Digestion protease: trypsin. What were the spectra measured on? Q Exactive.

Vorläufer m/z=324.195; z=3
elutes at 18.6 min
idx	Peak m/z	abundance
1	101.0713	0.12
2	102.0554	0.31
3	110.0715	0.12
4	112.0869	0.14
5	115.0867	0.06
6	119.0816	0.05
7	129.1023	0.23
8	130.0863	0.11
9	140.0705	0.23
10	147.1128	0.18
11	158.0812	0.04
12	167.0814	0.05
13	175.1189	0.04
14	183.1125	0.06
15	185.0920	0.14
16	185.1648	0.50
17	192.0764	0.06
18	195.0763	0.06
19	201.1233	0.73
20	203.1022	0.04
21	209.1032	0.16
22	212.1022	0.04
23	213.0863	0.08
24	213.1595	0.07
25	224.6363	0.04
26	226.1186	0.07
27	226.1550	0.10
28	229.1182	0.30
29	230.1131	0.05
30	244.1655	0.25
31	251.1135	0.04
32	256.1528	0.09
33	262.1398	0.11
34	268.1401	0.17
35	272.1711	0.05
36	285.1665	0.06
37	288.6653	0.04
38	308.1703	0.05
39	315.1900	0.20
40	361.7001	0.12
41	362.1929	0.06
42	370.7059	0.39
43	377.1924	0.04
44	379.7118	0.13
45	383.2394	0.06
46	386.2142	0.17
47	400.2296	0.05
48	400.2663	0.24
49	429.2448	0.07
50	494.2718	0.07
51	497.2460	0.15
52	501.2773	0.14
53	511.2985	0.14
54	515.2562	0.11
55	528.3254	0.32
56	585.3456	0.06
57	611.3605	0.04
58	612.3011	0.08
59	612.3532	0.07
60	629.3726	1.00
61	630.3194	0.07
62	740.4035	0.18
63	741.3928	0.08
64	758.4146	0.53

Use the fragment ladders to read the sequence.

A precursor at m/z 324.195 with charge 3+ means a neutral mass of 969.563 Da.

The y ladder begins at 19.018 (water plus a proton) and is read from the C-terminus:
y1 147.1128: +128.0950 = K
y2 244.1655: +97.0527 = P
y3 400.2663: +156.1008 = R
y4 528.3254: +128.0591 = Q
y5 629.3726: +101.0472 = T
y6 758.4146: +129.0420 = E
Delta mass, final y ion to intact peptide (MH+): 212.16 = tentatively L/I + V, order unknown

Putting the steps together: (212.16 Da)ETQRPK. This is not a full sequence.

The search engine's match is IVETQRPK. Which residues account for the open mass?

212.16: IV, 212.152 by calculation
Its calculated mass is 969.561 Da, and the precursor gives 969.563.

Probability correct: 99%
Ions assigned:
- 101.0713: immonium Q
- 102.0554: immonium E
- 112.0869: immonium R-NH3
- 129.1023: y1-H2O
- 130.0863: y1-NH3
- 147.1128: y1
- 185.1648: a2
- 201.1233: int VE-CO
- 212.1022: int TQ-H2O
- 213.1595: b2
- 226.1550: y2-H2O
- 229.1182: int VE
- 230.1131: int TQ
- 244.1655: y2
- 256.1528: y4-NH3^2+
- 285.1665: int QR
- 315.1900: y5^2+
- 370.7059: y6-H2O^2+
- 379.7118: y6^2+
- 383.2394: y3-NH3
- 386.2142: int TQR
- 400.2663: y3
- 429.2448: y7^2+
- 511.2985: y4-NH3
- 515.2562: int ETQR
- 528.3254: y4
- 611.3605: y5-H2O
- 629.3726: y5
- 740.4035: y6-H2O
- 741.3928: y6-NH3
- 758.4146: y6